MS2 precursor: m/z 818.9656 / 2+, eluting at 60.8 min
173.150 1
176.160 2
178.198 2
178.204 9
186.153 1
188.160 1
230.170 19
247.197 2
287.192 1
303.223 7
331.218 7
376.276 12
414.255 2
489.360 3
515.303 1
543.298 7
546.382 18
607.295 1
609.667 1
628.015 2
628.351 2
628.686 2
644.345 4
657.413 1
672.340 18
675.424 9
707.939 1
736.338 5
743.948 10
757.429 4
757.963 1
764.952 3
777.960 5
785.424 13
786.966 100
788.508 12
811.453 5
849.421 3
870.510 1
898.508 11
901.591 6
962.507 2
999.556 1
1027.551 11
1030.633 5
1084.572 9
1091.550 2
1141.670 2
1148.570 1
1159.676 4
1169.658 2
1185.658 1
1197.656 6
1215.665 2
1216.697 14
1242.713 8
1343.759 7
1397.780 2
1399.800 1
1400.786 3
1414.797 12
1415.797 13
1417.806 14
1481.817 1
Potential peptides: {"(tmt)-TM(ox)EEILEGLK(tmt)": "99%"}
Mods: a TMT 6/10/11-plex tag on the N-terminus, oxidation on M2 and a TMT 6/10/11-plex tag on K10
Chemical formula: C66[13C]8H127N13[15N]2O23S
Matched intensity: 69%
Bonds covered: 9 of 9
Source protein: Serine protease inhibitor A3K (Serpina3k, P07759)
Protein's organism: Mus musculus
Order not fixed by the main ion series: none
Peak annotations: y1+ 376.276 | y2+ 489.360 | y3+ 546.382 | y4+ 675.424 | y5+ 788.508 | y6+ 901.591 | y7+ 1030.633 | y8+ 1159.676 | b1+ 331.218 | b3+ 607.295 | b4+ 736.338 | b5+ 849.421 | b6+ 962.507 | b7+ 1091.550 | b8+ 1148.570 | y4-H2O+ 657.413 | y8-H2O+ 1141.670 | y9-CH4SO+ 1242.713 | b2-CH4SO+ 414.255 | b3-CH4SO+ 543.298 | b4-CH4SO+ 672.340 | b5-CH4SO+ 785.424 | b6-CH4SO+ 898.508 | b7-CH4SO+ 1027.551 | b8-CH4SO+ 1084.572 | b9-CH4SO+ 1197.656 | a1+ 303.223 | precursor-CH4SO++ 786.966 | whole tag 230.170

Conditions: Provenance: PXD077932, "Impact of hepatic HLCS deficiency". The sample derives from Mus musculus. Recorded for this sample: run type: fraction series; material: liver; genotype: Hlcs floxed; time: 24 h fasted; tmt mix: eGFP-injected control and iCre-injected Hlcs liver knockout; fraction: 13. For digestion, trypsin was used. Fragmentation was carried out by HCD, with Orbitrap Fusion Lumos as the instrument.